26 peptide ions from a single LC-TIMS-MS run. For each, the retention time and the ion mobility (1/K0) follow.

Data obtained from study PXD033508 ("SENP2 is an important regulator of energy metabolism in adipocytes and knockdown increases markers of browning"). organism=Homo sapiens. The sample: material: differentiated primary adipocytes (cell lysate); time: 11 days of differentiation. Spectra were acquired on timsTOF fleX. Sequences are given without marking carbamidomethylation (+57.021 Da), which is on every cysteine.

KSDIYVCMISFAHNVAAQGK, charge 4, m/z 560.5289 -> 1/K0 0.794, RT 57.5 min
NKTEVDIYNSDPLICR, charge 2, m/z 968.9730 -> 1/K0 1.101, RT 34.3 min
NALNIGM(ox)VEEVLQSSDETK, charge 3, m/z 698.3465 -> 1/K0 0.905, RT 57.9 min
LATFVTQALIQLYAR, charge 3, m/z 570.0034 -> 1/K0 0.835, RT 79.7 min
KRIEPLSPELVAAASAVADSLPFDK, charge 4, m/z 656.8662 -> 1/K0 0.953, RT 78.4 min
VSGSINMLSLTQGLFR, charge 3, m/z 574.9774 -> 1/K0 0.849, RT 78.9 min
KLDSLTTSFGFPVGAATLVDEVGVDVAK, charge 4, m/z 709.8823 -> 1/K0 0.970, RT 78.9 min
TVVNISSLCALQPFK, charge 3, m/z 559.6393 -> 1/K0 0.849, RT 61.7 min
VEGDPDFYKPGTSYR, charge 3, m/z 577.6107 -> 1/K0 0.839, RT 19.9 min
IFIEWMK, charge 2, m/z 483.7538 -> 1/K0 0.782, RT 52.6 min
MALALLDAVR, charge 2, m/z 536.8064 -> 1/K0 0.848, RT 55.6 min
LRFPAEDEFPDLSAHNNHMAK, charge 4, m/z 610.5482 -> 1/K0 0.867, RT 36.4 min
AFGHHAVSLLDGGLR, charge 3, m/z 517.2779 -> 1/K0 0.771, RT 28.8 min
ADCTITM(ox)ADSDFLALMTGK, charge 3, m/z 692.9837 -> 1/K0 0.921, RT 78.2 min
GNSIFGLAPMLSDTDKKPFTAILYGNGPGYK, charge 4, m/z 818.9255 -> 1/K0 0.877, RT 73.0 min
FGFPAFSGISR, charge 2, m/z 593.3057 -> 1/K0 0.867, RT 55.1 min
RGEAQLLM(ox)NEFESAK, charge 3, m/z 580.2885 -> 1/K0 0.837, RT 32.0 min
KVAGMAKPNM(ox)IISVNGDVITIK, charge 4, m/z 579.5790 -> 1/K0 0.878, RT 37.7 min
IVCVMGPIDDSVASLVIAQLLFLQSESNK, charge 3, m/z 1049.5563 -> 1/K0 1.214, RT 81.5 min
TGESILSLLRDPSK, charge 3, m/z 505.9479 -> 1/K0 0.778, RT 51.9 min
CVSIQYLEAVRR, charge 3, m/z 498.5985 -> 1/K0 0.778, RT 33.3 min
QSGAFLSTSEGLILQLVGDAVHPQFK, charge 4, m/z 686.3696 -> 1/K0 0.939, RT 80.6 min
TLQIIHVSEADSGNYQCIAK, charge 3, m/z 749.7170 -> 1/K0 0.966, RT 34.5 min
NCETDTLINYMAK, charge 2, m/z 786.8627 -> 1/K0 0.999, RT 43.1 min
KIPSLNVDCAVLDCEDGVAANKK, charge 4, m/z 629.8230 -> 1/K0 0.875, RT 35.8 min
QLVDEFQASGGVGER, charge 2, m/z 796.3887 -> 1/K0 0.997, RT 28.9 min